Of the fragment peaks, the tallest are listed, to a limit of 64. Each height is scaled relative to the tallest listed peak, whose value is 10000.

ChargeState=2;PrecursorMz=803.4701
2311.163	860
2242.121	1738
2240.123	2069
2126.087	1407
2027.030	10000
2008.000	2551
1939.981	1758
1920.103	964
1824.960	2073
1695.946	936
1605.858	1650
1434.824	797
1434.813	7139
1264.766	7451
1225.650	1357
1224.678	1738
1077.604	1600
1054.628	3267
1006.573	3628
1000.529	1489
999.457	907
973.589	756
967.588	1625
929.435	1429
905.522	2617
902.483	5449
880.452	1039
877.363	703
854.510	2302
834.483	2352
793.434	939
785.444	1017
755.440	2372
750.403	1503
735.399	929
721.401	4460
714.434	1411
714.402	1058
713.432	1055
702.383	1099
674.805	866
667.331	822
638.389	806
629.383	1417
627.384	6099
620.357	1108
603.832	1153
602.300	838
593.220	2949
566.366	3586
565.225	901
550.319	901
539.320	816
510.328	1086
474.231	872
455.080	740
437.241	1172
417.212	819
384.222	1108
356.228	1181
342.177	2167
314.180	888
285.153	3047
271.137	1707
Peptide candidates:
1) VNGAPLSLVQPEILR (very strong)
PTMs: none | Elemental formula: C72H124N20O21 | Theoretical neutral mass: 1604.9250 Da | Precursor error: +0.4 ppm | Share of listed intensity explained: 26% | Bonds covered: 7 of 14 | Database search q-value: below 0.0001 | Precursor neutral mass: 1604.926 Da
Annotation: 271.137 b3; 314.180 a4; 342.177 b4; 510.328 internal-PLSLV; 627.384 y5; 638.389 internal-PLSLVQ; 735.399 b8-NH3; 755.440 y6; 834.483 b9-NH3; 854.510 y7; 967.588 y8; 1054.628 y9; 1264.766 y11

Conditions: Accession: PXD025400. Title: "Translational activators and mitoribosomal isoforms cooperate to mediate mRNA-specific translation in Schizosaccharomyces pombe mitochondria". The sample is from Schizosaccharomyces pombe 927. Sample details: material: mitochondria; extract: anti-cMyc immunoprecipitate. Protease for the digest: trypsin. Analysis was carried out on timsTOF Pro.